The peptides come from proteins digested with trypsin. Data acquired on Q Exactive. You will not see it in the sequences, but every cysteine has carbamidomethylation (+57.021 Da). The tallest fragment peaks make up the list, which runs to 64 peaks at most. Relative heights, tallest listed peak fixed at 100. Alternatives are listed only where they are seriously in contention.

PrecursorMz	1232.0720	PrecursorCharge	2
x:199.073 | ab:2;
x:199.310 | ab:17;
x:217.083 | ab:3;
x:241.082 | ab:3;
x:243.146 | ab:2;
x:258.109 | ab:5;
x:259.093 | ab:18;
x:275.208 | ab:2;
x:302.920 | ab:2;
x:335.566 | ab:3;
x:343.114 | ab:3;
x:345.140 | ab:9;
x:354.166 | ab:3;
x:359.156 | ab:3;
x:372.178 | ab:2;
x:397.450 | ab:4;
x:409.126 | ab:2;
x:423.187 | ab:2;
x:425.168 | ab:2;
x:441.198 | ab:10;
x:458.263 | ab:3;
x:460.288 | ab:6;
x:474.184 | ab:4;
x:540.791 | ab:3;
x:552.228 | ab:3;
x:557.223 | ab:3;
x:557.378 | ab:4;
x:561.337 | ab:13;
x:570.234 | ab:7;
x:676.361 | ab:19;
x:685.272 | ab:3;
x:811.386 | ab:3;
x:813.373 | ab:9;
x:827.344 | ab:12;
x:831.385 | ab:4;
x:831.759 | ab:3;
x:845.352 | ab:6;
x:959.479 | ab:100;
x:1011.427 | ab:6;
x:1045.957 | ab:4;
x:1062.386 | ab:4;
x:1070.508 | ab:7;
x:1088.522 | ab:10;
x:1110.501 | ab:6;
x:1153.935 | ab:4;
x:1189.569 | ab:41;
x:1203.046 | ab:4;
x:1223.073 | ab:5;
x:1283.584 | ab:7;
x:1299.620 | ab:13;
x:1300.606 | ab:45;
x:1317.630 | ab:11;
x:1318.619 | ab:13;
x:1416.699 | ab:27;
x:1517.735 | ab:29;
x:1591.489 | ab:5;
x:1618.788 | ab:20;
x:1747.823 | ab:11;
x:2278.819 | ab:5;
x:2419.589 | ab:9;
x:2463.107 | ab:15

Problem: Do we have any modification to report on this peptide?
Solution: No, none to report.

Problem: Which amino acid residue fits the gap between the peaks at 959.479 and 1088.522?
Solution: Here the gap is 129.043, a match for glutamate (E) with its residue mass of 129.043.

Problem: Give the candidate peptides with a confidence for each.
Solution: EEISEQETTVQTEPADDTANKK
Reliability: 0.99

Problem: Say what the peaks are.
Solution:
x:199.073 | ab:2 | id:int(SE-H2O);
x:199.310 | ab:17 | id:?;
x:217.083 | ab:3 | id:int(SE);
x:241.082 | ab:3 | id:b2-H2O;
x:243.146 | ab:2 | id:int(NK);
x:258.109 | ab:5 | id:int(EQ);
x:259.093 | ab:18 | id:b2;
x:275.208 | ab:2 | id:y2;
x:302.920 | ab:2 | id:?;
x:335.566 | ab:3 | id:?;
x:343.114 | ab:3 | id:?;
x:345.140 | ab:9 | id:int(SEQ);
x:354.166 | ab:3 | id:b3-H2O;
x:359.156 | ab:3 | id:int(QET);
x:372.178 | ab:2 | id:b3;
x:397.450 | ab:4 | id:?;
x:409.126 | ab:2 | id:?;
x:423.187 | ab:2 | id:?;
x:425.168 | ab:2 | id:?;
x:441.198 | ab:10 | id:b4-H2O;
x:458.263 | ab:3 | id:?;
x:460.288 | ab:6 | id:y4;
x:474.184 | ab:4 | id:int(SEQE);
x:540.791 | ab:3 | id:?;
x:552.228 | ab:3 | id:?;
x:557.223 | ab:3 | id:?;
x:557.378 | ab:4 | id:?;
x:561.337 | ab:13 | id:y5;
x:570.234 | ab:7 | id:?;
x:676.361 | ab:19 | id:y6;
x:685.272 | ab:3 | id:?;
x:811.386 | ab:3 | id:?;
x:813.373 | ab:9 | id:?;
x:827.344 | ab:12 | id:b7-H2O;
x:831.385 | ab:4 | id:?;
x:831.759 | ab:3 | id:?;
x:845.352 | ab:6 | id:b7;
x:959.479 | ab:100 | id:y9;
x:1011.427 | ab:6 | id:?;
x:1045.957 | ab:4 | id:?;
x:1062.386 | ab:4 | id:?;
x:1070.508 | ab:7 | id:y10-H2O;
x:1088.522 | ab:10 | id:y10;
x:1110.501 | ab:6 | id:?;
x:1153.935 | ab:4 | id:?;
x:1189.569 | ab:41 | id:y11;
x:1203.046 | ab:4 | id:?;
x:1223.073 | ab:5 | id:precursor-H2O^2+;
x:1283.584 | ab:7 | id:?;
x:1299.620 | ab:13 | id:y12-H2O;
x:1300.606 | ab:45 | id:y12-NH3;
x:1317.630 | ab:11 | id:y12;
x:1318.619 | ab:13 | id:?;
x:1416.699 | ab:27 | id:y13;
x:1517.735 | ab:29 | id:y14;
x:1591.489 | ab:5 | id:?;
x:1618.788 | ab:20 | id:y15;
x:1747.823 | ab:11 | id:y16;
x:2278.819 | ab:5 | id:?;
x:2419.589 | ab:9 | id:?;
x:2463.107 | ab:15 | id:?

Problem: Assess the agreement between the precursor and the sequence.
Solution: Error in ppm: -0.1 (calculated m/z 1232.0721).

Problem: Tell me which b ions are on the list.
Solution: b2, b3 and b7.

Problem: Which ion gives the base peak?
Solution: m/z 959.479 is y9: the last 9 residues (PADDTANKK), charge 1+.